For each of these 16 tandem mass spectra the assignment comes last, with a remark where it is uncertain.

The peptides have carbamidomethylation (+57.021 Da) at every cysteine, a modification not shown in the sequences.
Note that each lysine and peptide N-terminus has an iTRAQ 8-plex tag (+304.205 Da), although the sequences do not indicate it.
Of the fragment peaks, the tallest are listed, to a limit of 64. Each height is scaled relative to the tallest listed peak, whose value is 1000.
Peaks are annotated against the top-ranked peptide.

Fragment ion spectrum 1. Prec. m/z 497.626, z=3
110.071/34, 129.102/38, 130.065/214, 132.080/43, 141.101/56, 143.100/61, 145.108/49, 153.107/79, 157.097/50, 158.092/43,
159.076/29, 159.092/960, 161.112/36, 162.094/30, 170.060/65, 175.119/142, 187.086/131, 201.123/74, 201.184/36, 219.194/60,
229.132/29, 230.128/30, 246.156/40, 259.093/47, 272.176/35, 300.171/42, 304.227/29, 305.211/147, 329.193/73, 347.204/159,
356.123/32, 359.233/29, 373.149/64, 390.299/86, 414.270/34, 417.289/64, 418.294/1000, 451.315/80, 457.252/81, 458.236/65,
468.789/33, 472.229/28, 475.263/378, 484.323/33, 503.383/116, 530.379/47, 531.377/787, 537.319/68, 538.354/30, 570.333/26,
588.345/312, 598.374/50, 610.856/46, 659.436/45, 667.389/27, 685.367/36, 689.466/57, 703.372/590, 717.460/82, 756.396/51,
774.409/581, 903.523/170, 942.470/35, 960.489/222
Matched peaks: y1-NH3 158.09 | imm(W) 159.09 | y1 175.12 | y2-NH3 229.13 | y2 246.16 | internal LW-CO 272.18 | internal LW 300.17 | cleaved tag 305.21 | y3-H2O 329.19 | y3 347.20 | internal WAD 373.15 | a1 390.30 | b1 418.29 | y4-H2O 457.25 | y4-NH3 458.24 | y4 475.26 | a2 503.38 | b2 531.38 | y5-H2O 570.33 | y5 588.35 | y6-H2O 685.37 | a3 689.47 | y6 703.37 | b3 717.46 | y7-H2O 756.40 | y7 774.41 | b5 903.52 | y8-H2O 942.47 | y8 960.49
Candidate peptides:
1. LLWADIQTAR (prob. 99%)
Mods: only the fixed ones
Molecular formula: C61[13C]7H111N18[15N]O18
Theoretical neutral mass: 1489.8560 Da
Stretches of unproven order: none

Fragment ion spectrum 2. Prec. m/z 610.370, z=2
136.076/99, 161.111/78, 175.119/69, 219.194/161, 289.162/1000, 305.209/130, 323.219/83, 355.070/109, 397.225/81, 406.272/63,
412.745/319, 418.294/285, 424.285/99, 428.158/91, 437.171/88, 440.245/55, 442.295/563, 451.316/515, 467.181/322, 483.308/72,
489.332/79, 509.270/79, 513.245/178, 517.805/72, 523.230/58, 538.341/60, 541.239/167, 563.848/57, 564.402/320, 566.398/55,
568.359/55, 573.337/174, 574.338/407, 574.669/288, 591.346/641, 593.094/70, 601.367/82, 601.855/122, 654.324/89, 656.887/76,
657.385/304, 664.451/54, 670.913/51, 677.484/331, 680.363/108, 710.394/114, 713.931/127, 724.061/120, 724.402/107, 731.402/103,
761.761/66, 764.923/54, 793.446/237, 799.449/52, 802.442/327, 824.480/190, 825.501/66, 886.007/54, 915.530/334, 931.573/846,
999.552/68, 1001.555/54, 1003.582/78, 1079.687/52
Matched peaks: y1 175.12 | y2 289.16 | cleaved tag 305.21 | b1 418.29 | b2 489.33 | precursor-H2O++ 601.37 | precursor-NH3++ 601.86 | y6 731.40 | y7 802.44 | b6 931.57
Candidate peptides:
1. LATLLDNR (prob. 30%)
2. another sequence or form (prob. 70%)

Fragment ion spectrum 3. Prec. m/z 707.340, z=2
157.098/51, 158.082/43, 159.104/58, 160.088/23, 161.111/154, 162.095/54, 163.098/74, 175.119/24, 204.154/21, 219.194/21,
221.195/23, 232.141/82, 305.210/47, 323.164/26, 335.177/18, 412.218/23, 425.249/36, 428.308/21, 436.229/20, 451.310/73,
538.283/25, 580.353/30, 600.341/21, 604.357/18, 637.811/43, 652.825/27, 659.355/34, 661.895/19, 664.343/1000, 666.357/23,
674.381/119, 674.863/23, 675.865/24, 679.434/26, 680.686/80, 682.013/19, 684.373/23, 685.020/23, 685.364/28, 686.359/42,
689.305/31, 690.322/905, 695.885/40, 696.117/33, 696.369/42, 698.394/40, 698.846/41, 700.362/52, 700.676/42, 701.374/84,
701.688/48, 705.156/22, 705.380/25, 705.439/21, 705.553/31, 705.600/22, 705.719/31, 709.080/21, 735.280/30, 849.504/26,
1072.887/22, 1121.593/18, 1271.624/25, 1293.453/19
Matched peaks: none
Candidate peptides: unassigned

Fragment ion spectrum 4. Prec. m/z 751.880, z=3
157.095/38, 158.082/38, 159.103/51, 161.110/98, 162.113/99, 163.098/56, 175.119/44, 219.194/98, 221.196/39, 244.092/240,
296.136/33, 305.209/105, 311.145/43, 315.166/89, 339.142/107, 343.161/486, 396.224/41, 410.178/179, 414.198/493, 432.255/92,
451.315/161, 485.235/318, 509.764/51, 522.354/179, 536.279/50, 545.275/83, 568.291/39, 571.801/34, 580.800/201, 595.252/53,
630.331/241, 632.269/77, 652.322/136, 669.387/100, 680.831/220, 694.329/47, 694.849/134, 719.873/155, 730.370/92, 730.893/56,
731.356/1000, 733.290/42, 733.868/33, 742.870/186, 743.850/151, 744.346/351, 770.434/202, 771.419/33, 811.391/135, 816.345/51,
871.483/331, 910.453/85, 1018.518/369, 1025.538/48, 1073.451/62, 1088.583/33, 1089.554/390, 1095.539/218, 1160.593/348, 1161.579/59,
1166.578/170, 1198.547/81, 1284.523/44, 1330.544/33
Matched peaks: none
Candidate peptides: not identified

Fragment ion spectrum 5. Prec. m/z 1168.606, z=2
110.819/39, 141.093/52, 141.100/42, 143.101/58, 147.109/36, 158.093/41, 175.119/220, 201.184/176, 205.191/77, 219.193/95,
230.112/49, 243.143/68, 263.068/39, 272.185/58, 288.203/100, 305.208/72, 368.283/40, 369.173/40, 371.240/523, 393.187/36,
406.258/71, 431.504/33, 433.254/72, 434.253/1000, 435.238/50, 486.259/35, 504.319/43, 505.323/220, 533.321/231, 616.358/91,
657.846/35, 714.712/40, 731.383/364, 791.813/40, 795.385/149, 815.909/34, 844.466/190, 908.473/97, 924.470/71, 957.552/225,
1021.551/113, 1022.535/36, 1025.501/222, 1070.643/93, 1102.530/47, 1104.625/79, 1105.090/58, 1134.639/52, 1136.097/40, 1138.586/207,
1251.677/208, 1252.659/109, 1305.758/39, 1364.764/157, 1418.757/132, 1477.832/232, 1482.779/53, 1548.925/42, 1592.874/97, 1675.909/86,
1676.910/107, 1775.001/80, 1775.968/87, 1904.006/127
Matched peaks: y1-NH3 158.09 | y1 175.12 | y2 288.20 | y3-CH4SO 371.24 | a1 406.26 | b1 434.25 | y3 435.24 | a2 505.32 | b2 533.32 | b3-CH4SO 616.36 | b4-CH4SO 731.38 | b4 795.39 | b5-CH4SO 844.47 | b5 908.47 | b6-CH4SO 957.55 | b6 1021.55 | y8-CH4SO 1025.50 | b7-CH4SO 1070.64 | b7 1134.64 | y9-CH4SO 1138.59 | y10-CH4SO 1251.68 | y11-CH4SO 1364.76 | y12-CH4SO 1477.83 | y13-CH4SO 1592.87
Candidate peptides:
1. EVM(ox)DLLLLTQYFDM(ox)IR (prob. 90%)
Mods: oxidation on M3 and oxidation on M14
Molecular formula: C98[13C]7H170N23[15N]O31S2
Theoretical neutral mass: 2335.2110 Da
Stretches of unproven order: M3-D4, L8-D13

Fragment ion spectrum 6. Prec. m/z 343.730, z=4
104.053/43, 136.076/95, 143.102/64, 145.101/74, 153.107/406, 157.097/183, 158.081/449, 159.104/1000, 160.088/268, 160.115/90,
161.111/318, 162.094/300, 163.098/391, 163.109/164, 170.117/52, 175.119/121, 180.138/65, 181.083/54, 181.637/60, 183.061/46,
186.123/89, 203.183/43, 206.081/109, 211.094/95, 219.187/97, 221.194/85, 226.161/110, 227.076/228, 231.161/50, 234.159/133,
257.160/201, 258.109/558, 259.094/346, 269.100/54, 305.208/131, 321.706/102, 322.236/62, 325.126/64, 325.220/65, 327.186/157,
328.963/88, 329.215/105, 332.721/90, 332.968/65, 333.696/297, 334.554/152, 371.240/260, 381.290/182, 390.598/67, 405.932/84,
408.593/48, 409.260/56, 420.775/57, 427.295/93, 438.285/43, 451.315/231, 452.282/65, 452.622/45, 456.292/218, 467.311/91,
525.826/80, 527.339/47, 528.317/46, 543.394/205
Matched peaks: none
Candidate peptides: not identified

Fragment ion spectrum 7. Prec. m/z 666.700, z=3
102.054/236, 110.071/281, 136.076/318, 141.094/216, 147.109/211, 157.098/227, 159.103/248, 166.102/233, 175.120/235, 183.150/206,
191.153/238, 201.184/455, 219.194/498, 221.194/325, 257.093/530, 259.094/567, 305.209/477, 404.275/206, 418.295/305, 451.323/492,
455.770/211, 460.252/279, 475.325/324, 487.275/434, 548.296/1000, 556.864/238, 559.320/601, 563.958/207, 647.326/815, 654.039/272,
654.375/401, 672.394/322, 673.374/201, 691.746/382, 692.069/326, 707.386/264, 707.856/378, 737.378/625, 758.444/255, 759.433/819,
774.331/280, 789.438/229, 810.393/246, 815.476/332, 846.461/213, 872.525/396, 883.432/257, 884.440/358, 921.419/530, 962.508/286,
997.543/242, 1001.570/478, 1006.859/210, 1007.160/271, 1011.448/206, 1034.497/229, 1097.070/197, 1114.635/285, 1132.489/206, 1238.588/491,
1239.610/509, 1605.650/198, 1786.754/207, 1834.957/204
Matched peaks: imm(E) 102.05 | y1 175.12 | y4 460.25 | b2 475.33 | y5 559.32 | y6 672.39 | b4 737.38 | y7 759.43 | y8 872.53 | b5 884.44 | b6 997.54 | y9 1001.57 | y10 1114.64
Candidate peptides:
1. GLM(ox)DFLELSIVSTPR (prob. 98%)
Mods: oxidation on M3
Molecular formula: C82[13C]7H148N21[15N]O27S
Theoretical neutral mass: 1997.0810 Da
Stretches of unproven order: G1-L2, M3-D4, S12-P14

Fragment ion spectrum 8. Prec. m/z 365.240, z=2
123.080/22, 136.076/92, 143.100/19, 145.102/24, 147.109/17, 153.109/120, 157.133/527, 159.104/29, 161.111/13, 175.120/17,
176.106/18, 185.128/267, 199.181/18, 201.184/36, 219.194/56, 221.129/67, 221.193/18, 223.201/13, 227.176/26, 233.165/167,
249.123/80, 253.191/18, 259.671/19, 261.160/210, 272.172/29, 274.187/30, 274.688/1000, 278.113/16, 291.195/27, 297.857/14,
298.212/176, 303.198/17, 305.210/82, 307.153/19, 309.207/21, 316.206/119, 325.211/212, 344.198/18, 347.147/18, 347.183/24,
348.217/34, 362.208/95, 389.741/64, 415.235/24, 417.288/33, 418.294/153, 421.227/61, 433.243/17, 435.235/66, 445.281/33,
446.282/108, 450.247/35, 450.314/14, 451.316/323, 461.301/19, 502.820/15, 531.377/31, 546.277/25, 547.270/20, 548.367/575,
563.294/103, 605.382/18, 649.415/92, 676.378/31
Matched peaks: none
Candidate peptides: no reliable match

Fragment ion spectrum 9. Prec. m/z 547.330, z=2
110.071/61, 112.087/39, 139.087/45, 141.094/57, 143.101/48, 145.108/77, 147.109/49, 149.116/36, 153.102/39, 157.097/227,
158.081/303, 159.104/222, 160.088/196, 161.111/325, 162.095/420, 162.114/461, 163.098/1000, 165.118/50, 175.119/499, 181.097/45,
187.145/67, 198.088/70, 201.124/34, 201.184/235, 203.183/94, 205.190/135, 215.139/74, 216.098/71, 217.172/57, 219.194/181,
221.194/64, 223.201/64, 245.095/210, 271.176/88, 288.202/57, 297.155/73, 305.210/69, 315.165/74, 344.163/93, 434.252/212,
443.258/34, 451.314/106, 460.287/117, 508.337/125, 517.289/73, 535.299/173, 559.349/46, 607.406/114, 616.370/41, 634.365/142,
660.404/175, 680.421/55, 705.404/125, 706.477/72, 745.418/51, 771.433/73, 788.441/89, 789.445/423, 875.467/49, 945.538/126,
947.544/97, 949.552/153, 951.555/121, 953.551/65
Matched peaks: imm(R-NH3) 112.09 | y1 175.12 | y2-NH3 271.18 | y2 288.20 | cleaved tag 305.21 | b1 434.25 | y4-NH3 443.26 | y4 460.29 | b2-H2O 517.29 | b2 535.30 | y5 559.35 | b3-H2O 616.37 | b3 634.37 | y6 660.40 | b4 705.40 | b5-H2O 788.44
Candidate peptides:
1. ETVATIR (prob. 90%)
Mods: only the fixed ones
Molecular formula: C40[13C]7H84N13[15N]O15
Theoretical neutral mass: 1092.6446 Da
Stretches of unproven order: none

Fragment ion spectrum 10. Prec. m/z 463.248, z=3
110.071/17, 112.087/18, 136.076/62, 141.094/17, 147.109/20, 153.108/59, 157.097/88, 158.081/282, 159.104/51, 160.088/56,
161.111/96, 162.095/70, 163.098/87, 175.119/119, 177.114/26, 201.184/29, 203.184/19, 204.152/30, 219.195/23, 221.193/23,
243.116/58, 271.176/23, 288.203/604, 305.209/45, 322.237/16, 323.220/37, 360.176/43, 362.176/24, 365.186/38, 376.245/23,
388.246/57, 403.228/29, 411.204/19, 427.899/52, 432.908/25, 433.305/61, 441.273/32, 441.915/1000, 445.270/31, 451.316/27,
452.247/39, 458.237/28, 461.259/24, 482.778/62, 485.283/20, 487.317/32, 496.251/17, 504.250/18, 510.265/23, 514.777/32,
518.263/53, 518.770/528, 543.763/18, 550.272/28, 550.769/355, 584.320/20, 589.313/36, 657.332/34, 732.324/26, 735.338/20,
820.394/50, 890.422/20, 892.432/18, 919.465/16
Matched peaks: imm(R-NH3) 112.09 | imm(Y) 136.08 | y1 175.12 | y2-NH3 271.18 | y2 288.20 | y3 403.23 | precursor-CH4SO+++ 441.92 | b1 452.25 | b2-CH4SO 487.32 | y4 518.26 | b6++ 550.77 | y5-NH3 657.33 | y6-NH3 820.39 | y7-NH3 919.47
Candidate peptides:
1. M(ox)VYRDDLR (prob. 85%)
2. another sequence or form (prob. 15%)
Mods: oxidation on M1
Molecular formula: C52[13C]7H98N17[15N]O18S
Theoretical neutral mass: 1386.7232 Da
Stretches of unproven order: V2-R4

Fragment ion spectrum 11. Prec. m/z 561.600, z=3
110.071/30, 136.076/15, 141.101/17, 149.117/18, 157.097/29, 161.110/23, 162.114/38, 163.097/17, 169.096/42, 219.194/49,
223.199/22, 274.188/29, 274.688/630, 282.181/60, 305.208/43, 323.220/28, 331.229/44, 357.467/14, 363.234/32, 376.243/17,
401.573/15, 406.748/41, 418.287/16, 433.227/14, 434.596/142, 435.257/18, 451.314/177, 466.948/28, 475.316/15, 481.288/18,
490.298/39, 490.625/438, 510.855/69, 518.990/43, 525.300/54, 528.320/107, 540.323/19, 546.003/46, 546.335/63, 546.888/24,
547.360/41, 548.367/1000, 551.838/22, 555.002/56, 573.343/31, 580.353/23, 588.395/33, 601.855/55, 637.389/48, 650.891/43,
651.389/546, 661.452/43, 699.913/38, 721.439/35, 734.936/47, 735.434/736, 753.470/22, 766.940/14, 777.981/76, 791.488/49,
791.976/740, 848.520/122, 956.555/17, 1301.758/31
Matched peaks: none
Candidate peptides: unknown

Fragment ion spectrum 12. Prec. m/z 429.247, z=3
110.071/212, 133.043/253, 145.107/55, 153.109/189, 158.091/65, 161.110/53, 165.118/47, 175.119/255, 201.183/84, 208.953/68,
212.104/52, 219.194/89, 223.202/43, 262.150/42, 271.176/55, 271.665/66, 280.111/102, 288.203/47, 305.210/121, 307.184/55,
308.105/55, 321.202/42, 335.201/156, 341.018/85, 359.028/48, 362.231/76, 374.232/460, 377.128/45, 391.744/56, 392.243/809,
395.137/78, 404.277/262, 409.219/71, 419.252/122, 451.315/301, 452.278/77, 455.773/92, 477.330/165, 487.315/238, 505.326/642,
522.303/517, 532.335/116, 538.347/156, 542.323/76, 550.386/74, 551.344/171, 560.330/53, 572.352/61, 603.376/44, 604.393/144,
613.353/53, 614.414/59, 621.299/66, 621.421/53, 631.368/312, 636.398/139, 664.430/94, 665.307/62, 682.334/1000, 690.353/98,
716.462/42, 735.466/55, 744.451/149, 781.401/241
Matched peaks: imm(C(cam)) 133.04 | y1-NH3 158.09 | y1 175.12 | y2-NH3 271.18 | internal CF-CO 280.11 | y2 288.20 | cleaved tag 305.21 | internal CF 308.11 | internal CFS-H2O 377.13 | b1 392.24 | internal CFS 395.14 | a2 477.33 | b2-H2O 487.32 | b2 505.33 | y4 522.30 | b3 604.39 | y5-NH3 665.31 | y5 682.33 | y6 781.40
Candidate peptides:
1. SIVCFSLR (prob. 95%)
Mods: only the fixed ones
Molecular formula: C50[13C]7H96N15[15N]O15S
Theoretical neutral mass: 1284.7167 Da
Stretches of unproven order: F5-S6

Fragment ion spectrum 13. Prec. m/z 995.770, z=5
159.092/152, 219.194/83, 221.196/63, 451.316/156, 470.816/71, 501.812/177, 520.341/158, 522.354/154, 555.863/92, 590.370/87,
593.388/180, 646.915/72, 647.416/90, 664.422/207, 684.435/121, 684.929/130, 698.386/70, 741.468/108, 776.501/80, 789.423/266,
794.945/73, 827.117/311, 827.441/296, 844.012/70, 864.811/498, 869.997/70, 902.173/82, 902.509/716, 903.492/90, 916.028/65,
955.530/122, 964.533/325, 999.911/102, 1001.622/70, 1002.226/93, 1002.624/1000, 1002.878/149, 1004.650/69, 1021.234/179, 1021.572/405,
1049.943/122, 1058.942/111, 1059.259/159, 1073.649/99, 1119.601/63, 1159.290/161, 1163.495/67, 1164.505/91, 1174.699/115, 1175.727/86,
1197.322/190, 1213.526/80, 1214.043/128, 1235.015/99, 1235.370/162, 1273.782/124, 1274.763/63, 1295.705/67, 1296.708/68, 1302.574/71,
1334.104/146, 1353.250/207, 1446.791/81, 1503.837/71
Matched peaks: imm(W) 159.09 | y1 451.32 | y8++ 501.81 | internal KS 520.34 | y2 522.35 | y3 593.39 | y4 664.42 | y12-H2O++ 684.93 | y13-H2O++ 741.47 | b16+++ 789.42 | b17+++ 827.12 | b10++ 844.01 | b18+++ 864.81 | b19+++ 902.51 | b12++ 916.03 | b20+++ 964.53 | b21+++ 1002.23 | y8 1002.62 | b22+++ 1021.23 | b22+++ isotope 1021.57 | b23+++ 1058.94 | y9 1073.65 | b15++ 1119.60 | b25+++ 1159.29 | y10 1174.70 | y11 1273.78 | b18++ 1296.71 | b19++ 1353.25
Candidate peptides:
1. TIDAHDALLKSGPM(ox)YQLLLWIGLWDLIVTAPAAVAAAK (prob. 99%)
Mods: oxidation on M14
Molecular formula: C211[13C]21H373N54[15N]3O60S
Theoretical neutral mass: 4973.8225 Da
Stretches of unproven order: T1-K10, S11-G12, P13-Y15, W24-D25, P31-V34

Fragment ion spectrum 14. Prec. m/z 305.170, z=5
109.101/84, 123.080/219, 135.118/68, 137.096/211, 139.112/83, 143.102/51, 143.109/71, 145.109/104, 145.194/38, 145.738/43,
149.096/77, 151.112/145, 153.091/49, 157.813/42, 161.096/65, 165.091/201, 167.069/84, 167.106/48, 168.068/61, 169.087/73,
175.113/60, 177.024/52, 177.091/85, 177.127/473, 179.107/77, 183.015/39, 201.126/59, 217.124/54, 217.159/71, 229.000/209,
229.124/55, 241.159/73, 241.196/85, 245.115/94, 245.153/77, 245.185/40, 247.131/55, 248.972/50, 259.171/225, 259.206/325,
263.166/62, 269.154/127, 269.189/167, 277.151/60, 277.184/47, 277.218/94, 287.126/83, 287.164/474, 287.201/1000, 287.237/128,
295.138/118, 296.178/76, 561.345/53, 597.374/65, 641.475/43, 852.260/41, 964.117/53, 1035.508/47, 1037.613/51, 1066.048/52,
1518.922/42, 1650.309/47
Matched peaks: none
Candidate peptides: unidentified

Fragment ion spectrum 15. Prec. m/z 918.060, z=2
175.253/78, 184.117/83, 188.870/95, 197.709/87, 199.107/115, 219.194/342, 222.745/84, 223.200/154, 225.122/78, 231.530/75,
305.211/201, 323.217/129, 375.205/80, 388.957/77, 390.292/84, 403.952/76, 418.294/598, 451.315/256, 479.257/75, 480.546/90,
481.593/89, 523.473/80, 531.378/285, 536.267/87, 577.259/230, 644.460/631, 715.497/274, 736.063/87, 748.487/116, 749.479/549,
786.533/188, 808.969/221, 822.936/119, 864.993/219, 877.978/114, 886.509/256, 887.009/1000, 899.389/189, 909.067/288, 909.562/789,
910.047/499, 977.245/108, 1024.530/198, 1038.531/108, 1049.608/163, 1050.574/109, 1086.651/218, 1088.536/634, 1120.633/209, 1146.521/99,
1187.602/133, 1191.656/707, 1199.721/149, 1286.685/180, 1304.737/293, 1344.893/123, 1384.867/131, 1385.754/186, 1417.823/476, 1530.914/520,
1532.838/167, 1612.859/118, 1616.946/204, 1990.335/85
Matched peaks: cleaved tag 305.21 | b1 418.29 | b2 531.38 | b3 644.46 | b4 715.50 | b5 786.53 | y9 1191.66 | y10 1304.74 | y11 1417.82
Candidate peptides:
1. LLIAAQQSSKPA (prob. 55%)
2. another sequence or form (prob. 45%)

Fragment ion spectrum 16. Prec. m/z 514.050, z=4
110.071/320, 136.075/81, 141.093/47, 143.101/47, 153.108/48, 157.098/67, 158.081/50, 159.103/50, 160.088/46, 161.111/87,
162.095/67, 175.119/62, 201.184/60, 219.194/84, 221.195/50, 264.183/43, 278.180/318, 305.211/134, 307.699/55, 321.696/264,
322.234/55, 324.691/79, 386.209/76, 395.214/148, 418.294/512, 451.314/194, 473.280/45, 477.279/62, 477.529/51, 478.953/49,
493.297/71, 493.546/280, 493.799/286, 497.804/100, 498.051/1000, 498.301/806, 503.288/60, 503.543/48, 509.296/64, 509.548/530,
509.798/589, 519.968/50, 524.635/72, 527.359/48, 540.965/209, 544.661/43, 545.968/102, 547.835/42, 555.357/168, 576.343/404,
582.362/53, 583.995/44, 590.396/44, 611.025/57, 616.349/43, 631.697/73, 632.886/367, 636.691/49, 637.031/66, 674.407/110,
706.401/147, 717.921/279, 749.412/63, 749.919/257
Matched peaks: imm(H) 110.07 | b2++ 278.18 | cleaved tag 305.21 | b3++ 321.70 | b4-H2O++ 386.21 | b4++ 395.21 | b1 418.29 | y1 451.31 | precursor-CH4SO++++ 498.05 | precursor-CH4SO++++ isotope 498.30 | precursor-H2O++++ 509.55 | precursor-NH3++++ 509.80 | a2 527.36 | y11+++ 545.97 | y6++ 547.84 | b2 555.36 | y7++ 576.34 | y2-NH3 590.40 | y8++ 632.89 | y9-CH4SO++ 674.41 | y9++ 706.40 | y10-CH4SO++ 717.92 | y10++ 749.92
Candidate peptides:
1. LHSM(ox)LGTWTVRK (prob. 90%)
Mods: oxidation on M4
Molecular formula: C78[13C]14H153N25[15N]2O23S
Theoretical neutral mass: 2052.1764 Da
Stretches of unproven order: T7-R11

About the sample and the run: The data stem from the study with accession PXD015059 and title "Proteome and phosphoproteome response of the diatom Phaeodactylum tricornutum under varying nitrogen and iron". Sample source (organism): Phaeodactylum tricornutum. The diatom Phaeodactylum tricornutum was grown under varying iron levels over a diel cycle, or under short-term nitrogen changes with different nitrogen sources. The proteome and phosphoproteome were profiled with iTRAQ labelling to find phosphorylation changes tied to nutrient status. Protease used: trypsin. Which instrument? LTQ Orbitrap Velos.